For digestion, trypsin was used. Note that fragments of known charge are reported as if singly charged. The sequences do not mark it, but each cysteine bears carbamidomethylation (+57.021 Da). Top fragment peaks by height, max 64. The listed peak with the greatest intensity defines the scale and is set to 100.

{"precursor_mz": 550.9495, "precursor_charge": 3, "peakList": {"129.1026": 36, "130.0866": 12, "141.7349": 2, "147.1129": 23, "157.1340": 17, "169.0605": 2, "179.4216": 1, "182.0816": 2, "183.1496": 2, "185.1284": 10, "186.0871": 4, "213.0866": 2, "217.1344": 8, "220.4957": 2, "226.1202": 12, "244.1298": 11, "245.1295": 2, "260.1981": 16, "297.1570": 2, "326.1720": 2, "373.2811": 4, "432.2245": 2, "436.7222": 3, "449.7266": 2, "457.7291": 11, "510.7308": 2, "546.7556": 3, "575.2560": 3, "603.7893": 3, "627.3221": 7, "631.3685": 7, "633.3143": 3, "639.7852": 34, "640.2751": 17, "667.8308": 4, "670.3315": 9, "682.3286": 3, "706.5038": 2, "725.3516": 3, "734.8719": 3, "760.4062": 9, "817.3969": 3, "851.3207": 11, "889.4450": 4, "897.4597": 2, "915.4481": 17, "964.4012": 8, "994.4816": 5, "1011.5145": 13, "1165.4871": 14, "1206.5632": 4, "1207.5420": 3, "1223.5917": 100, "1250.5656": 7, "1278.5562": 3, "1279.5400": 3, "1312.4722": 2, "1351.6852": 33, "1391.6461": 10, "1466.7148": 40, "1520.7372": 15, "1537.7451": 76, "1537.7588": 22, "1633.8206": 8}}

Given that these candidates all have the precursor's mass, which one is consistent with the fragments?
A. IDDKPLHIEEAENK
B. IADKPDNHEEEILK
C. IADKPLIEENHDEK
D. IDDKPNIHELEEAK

Candidate B. Series b and y, matched ions: 2 for A, 17 for B, 6 for C and 2 for D.

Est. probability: 0.99
Peak assignments: y1-H2O (129.1026), y1-NH3 (130.0866), y1 (147.1129), a2 (157.1340), b2 (185.1284), int. PD (213.0866), int. DK (244.1298), y2 (260.1981), y3 (373.2811), b9 2+ (510.7308), b10 2+ (575.2560), y10-NH3 2+ (603.7893), y5 (631.3685), b11 2+ (639.7852), y11-NH3 2+ (667.8308), y12-NH3 2+ (725.3516), y6 (760.4062), y7 (897.4597), y8-NH3 (994.4816), y8 (1011.5145), y10-NH3 (1206.5632), y10 (1223.5917), a11 (1250.5656), b11 (1278.5562), y11 (1351.6852), b12 (1391.6461), y12 (1466.7148), y13-NH3 (1520.7372), y13 (1537.7451)